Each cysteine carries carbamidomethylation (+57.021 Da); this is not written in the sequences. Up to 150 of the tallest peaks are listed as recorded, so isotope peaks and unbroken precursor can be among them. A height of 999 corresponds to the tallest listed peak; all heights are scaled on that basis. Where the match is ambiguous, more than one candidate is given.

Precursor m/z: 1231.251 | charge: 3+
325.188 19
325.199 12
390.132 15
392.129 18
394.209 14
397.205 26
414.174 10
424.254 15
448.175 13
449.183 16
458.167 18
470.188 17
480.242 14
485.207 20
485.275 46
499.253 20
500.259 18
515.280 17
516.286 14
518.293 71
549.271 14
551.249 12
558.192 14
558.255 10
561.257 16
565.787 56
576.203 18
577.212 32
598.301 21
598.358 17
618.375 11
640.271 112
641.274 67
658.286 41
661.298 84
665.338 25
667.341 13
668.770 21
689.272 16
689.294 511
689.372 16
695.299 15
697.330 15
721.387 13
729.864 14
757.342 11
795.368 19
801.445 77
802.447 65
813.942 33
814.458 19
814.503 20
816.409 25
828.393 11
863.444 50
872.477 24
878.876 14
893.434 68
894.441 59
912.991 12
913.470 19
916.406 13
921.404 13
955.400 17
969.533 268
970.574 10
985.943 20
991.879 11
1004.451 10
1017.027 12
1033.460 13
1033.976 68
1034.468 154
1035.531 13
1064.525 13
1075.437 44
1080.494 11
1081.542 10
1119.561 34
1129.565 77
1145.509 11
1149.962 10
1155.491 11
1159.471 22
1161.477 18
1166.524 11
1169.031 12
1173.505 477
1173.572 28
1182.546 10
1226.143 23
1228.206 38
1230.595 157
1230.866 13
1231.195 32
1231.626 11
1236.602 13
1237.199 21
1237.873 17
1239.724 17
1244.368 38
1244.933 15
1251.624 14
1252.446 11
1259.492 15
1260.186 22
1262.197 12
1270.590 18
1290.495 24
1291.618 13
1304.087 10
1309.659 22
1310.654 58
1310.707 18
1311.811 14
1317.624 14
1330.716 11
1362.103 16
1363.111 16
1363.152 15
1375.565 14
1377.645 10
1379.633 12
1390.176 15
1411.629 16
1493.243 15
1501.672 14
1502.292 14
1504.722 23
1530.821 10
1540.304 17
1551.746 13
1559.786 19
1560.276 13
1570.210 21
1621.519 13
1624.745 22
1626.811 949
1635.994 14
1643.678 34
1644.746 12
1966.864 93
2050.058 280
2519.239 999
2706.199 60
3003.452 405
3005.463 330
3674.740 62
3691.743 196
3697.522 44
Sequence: WMEEIPQCVPEGGEPQVVPAEVTCPAPSVANSVK
Estimated probability: 0.90
Other candidates: none
Modifications: only the fixed ones; Chemical formula: C160H251N41O53S3; Theoretical neutral mass: 3690.7368 Da; Explained intensity: 62%; Stretches of unproven order: W1-I5, P6-C8, P10-E14, P15-V17, P19-A20, V22-T23, P27-V29, A30-K34
Marked peaks:
518.293 → y5
801.445 → y8
872.477 → y9
969.533 → y10
485.275 → y10++
1129.565 → y11
665.338 → y13++
729.864 → y14++
1626.811 → y16
863.444 → y17++
2050.058 → y20
2519.239 → y25
1309.659 → y26++
3003.452 → y29
689.294 → b5
1173.505 → b9
1966.864 → b17
1017.027 → y20-NH3++
1081.542 → y21-NH3++
1155.491 → b9-H2O
2706.199 → b24-NH3
661.298 → a5
1145.509 → a9
3691.743 → p
325.188 → internal PQV
390.132 → internal MEE
397.205 → internal VPAE
424.254 → internal PQVV
470.188 → internal PEGGE
658.286 → internal PAEVTC
802.447 → y8 isotope

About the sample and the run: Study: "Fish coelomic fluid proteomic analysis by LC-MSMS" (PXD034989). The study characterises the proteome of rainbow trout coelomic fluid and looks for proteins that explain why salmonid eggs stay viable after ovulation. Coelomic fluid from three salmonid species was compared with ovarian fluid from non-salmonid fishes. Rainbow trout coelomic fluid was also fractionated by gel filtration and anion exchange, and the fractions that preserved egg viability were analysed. Digestion was done with trypsin. The peptides were measured on timsTOF Pro.